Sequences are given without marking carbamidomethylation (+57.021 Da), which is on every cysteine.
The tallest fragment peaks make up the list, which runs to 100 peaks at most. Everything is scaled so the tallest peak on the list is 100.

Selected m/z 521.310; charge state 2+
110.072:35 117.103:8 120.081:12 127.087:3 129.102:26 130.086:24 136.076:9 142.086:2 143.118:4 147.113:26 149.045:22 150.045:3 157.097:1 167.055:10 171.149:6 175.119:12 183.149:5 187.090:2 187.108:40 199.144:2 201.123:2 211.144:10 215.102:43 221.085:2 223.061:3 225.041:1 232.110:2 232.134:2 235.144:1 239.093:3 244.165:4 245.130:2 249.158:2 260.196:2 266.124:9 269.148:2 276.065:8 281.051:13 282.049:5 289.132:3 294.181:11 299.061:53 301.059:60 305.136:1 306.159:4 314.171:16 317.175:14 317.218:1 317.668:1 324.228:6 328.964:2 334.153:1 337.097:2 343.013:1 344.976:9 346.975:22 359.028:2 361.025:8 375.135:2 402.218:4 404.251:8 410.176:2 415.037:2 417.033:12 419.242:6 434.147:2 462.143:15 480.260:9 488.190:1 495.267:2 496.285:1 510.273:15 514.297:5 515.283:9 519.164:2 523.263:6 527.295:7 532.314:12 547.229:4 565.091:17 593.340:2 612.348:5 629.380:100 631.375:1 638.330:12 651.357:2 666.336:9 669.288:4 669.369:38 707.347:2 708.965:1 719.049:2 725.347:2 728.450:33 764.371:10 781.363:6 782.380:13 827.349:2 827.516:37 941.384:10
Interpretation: DVVVPLIMR
Conf.: 99%
Monoisotopic mass: 1040.6052 Da
Explained intensity: 30%
Cleavages seen: 6 of 8
Measured neutral mass: 1040.605 Da
Stretches of unproven order: D1-V2, P5-L6
Labelled peaks: y1 = 175.119, a2 = 187.108, b2 = 215.102, y2-NH3 = 289.132, y2 = 306.159, b3 = 314.171, int. PLI = 324.228, y3-NH3 = 402.218, y3 = 419.242, y5-NH3 = 612.348, y5 = 629.380, y6 = 728.450, y7 = 827.516
Likely also present: VCDWWFK (2+, m/z 520.74): y1 = 147.113, y2 = 294.181, b3 = 375.135, y3 = 480.260, y4 = 666.336, y5 = 781.363

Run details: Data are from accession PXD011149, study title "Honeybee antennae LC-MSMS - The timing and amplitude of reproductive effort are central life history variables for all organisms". The sample material stems from Apis mellifera. Protease used: trypsin. Instrument of acquisition: Q Exactive.